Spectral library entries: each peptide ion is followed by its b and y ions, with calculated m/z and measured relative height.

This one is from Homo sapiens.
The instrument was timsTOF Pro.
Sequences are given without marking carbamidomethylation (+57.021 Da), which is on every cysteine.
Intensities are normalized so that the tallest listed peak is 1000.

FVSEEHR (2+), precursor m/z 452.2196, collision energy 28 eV
312.178/547 "y2"; 441.220/296 "y3"; 570.263/419 "y4"; 657.295/1000 "y5"
756.363/236 "y6"

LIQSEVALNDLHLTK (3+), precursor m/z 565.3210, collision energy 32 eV
420.732/821 "y7(2+)"; 442.266/557 "b4"; 498.303/536 "y4"; 512.793/543 "y9(2+)"
562.327/929 "y10(2+)"; 571.309/486 "b5"; 611.388/486 "y5"; 670.364/1000 "y12(2+)"
726.414/707 "y6"; 734.394/557 "y13(2+)"; 741.414/571 "b7"; 790.936/550 "y14(2+)"
840.457/471 "y7"; 953.541/964 "y8"; 1024.579/514 "y9"; 1123.647/464 "y10"
1339.722/657 "y12"

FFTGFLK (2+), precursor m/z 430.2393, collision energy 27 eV
260.197/608 "y2"; 407.265/588 "y3"; 453.213/466 "b4"; 464.287/372 "y4"
565.334/1000 "y5"; 712.403/635 "y6"

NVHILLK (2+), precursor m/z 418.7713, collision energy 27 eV
260.197/1000 "y2"; 351.178/906 "b3"; 373.281/425 "y3"; 464.262/489 "b4"
486.365/626 "y4"; 577.346/806 "b5"; 623.424/626 "y5"; 722.492/410 "y6"

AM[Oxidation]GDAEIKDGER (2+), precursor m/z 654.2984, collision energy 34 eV
361.183/942 "y3"; 391.128/570 "b4"; 476.210/1000 "y4"; 604.305/339 "y5"
717.389/496 "y6"; 846.432/604 "y7"; 917.469/570 "y8"; 947.414/529 "b9"
1032.496/364 "y9"; 1089.517/355 "y10"

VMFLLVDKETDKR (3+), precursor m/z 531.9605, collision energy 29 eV
303.214/925 "y2"; 378.185/328 "b3"; 388.717/46 "y6(2+)"; 418.241/250 "y3"
446.230/234 "y7(2+)"; 491.269/152 "b4"; 495.764/342 "y8(2+)"; 519.289/412 "y4"
552.306/190 "y9(2+)"; 604.353/176 "b5"; 608.848/781 "y10(2+)"; 648.331/468 "y5"
682.383/393 "y11(2+)"; 747.903/511 "y12(2+)"; 776.426/1000 "y6"; 891.453/629 "y7"
990.521/516 "y8"; 1103.605/280 "y9"; 1363.758/58 "y11"

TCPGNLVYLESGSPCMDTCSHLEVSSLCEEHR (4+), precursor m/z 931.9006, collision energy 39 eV
262.086/491 "b2"; 312.178/411 "y2"; 359.138/469 "b3"; 422.193/400 "y6(2+)"
509.225/954 "y8(2+)"; 530.203/520 "b5"; 643.287/366 "b6"; 730.294/257 "y5"
742.355/794 "b7"; 871.883/886 "y14(2+)"; 905.419/411 "b8"; 930.410/869 "y7"
979.920/571 "y16(2+)"; 1017.442/703 "y8"; 1018.503/320 "b9"; 1116.510/251 "y9"
1125.456/543 "y18(2+)"; 1147.545/451 "b10"; 1173.982/1000 "y19(2+)"; 1217.498/360 "y20(2+)"
1246.009/588 "y21(2+)"; 1289.525/583 "y22(2+)"; 1291.599/440 "b12"; 1354.046/440 "y23(2+)"
1358.637/417 "y11"; 1378.631/428 "b13"; 1410.588/531 "y24(2+)"; 1492.120/337 "y25(2+)"